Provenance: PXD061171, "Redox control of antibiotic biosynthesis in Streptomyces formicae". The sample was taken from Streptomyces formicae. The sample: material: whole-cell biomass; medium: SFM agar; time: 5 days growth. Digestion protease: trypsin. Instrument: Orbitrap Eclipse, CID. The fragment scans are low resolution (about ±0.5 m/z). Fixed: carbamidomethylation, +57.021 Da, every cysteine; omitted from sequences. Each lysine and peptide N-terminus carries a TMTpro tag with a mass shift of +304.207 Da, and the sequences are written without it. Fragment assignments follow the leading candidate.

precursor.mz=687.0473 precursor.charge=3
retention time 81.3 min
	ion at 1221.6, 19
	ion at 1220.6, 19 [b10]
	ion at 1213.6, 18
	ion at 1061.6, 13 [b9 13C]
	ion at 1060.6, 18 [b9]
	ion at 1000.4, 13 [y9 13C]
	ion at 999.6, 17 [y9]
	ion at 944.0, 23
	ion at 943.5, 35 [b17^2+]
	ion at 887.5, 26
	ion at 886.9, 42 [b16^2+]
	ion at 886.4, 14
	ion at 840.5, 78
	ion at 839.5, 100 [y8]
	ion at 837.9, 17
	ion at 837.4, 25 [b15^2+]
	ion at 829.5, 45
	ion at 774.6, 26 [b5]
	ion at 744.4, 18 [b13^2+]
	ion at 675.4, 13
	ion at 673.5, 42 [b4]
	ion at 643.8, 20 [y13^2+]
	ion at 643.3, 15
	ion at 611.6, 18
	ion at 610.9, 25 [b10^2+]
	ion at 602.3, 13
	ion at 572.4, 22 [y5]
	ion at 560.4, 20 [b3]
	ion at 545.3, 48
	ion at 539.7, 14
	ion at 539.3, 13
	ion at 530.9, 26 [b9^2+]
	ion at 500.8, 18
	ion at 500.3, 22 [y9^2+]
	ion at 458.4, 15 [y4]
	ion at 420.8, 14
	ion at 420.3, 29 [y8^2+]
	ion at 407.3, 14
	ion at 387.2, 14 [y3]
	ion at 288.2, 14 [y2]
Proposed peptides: {"VGVLTGGGDCPGLNAVIR": 0.99}
Monoisotopic mass: 2058.1216 Da
Precursor error: -0.8 ppm
Cleavages seen: 10 of 17
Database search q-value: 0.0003
Protein match: Pyrophosphate--fructose 6-phosphate 1-phosphotransferase (pfp, A0A291Q5P3)
Protein positions: 3-20
Taxon: Streptomyces formicae
Neutral mass: 2058.120 Da
Residues whose order the peaks leave open: V1-V3, G6-D9, P11-L13